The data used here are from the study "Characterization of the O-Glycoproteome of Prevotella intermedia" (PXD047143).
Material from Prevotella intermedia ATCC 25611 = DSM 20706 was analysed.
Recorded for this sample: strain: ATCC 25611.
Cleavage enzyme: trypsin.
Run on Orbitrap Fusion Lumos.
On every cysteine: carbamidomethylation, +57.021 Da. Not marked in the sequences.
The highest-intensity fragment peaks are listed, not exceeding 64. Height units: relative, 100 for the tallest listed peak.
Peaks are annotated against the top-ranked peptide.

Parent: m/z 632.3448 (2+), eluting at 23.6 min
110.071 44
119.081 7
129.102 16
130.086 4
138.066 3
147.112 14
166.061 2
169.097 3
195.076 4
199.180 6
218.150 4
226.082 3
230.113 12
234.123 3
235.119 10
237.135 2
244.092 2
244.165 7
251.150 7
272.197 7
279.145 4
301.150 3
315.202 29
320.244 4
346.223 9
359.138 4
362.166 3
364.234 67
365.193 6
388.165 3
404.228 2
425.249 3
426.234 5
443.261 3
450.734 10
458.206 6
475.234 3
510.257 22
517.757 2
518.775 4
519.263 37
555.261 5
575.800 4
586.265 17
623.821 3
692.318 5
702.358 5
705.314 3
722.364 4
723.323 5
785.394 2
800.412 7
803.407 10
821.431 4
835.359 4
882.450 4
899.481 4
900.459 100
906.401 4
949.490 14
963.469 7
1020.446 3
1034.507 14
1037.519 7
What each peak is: y1 147.112, y2 218.150, y3 315.202, y4 443.261, y6 702.358, y7 803.407, y8 900.459, y8 2+ 450.734, y9 1037.519, y9 2+ 519.263, y10 2+ 575.800, b3 364.234, b6 722.364, b7 821.431, b8 949.490, y1-H2O 129.102, y1-NH3 130.086, y4-H2O 425.249, y4-NH3 426.234, y7-H2O 785.394, y8-H2O 882.450, y9-H2O 2+ 510.257, b3-H2O 346.223, a2 199.180, internal PA 169.097, internal HP 235.119, internal LH 251.150, internal PTC 359.138, internal CVQ 388.165, internal PTCV 458.206, internal PTCVQ 586.265, imm H 110.071
Suggested sequence: ILHPTCVQPAK (confidence 0.99)
Mods: only the fixed ones; Monoisotopic mass: 1262.6805 Da; Error: -4.3 ppm; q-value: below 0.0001; Observed mass: 1262.675 Da
Likely also present: TQAGTLHYNMK/2 at m/z 632.31, with b2 230.113, b3 301.150, y4 555.261, y5 692.318, y8 963.469, y9 1034.507